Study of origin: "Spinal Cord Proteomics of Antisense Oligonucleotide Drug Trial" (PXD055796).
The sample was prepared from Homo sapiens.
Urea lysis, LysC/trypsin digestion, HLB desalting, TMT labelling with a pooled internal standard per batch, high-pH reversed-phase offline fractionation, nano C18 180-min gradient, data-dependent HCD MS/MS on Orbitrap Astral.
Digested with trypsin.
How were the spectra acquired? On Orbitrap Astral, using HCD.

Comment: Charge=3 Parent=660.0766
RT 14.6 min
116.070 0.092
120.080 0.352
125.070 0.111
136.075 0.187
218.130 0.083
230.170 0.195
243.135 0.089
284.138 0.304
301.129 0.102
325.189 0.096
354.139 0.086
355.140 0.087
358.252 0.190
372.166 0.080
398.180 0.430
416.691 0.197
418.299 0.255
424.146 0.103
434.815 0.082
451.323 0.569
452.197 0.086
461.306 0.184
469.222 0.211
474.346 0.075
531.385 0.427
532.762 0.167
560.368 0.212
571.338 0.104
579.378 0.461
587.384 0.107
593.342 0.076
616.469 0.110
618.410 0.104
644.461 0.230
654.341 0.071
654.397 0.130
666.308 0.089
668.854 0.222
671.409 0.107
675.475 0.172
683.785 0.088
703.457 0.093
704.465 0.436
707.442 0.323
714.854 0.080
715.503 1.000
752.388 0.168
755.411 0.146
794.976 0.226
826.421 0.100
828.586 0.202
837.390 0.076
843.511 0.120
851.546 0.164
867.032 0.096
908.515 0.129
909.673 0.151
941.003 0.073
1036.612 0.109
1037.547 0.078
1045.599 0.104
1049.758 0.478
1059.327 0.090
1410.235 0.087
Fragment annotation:
| m/z | ion |
|---|---|
| 451.323 | y1 +K[+304.2071] |
| 579.378 | y2 +Q |
| 707.442 | y3 +Q |
| 908.515 | y5 +SN |
| 1037.547 | y6 +E |
| 418.299 | b1 +[+304.2071]-L |
| 531.385 | b2 +L |
| 644.461 | b3 +I |
| 715.503 | b4 +A |
| 828.586 | b5 +L |
| 616.469 | a3 |
| 654.397 | p-NH3^3 |
ID: [+304.2071]-LLIALLESNQQK[+304.2071]
Reliability: 0.99
PTMs: a TMTpro tag on the N-terminus and a TMTpro tag on K12
Monoisotopic mass: 1977.2120 Da
Precursor error: -2.0 ppm
Bonds covered: 10 of 11
From protein: Serine--tRNA ligase, mitochondrial (SARS2, Q9NP81)
Protein's organism: Homo sapiens
Precursor neutral mass: 1977.208 Da
Stretches of unproven order: S8-N9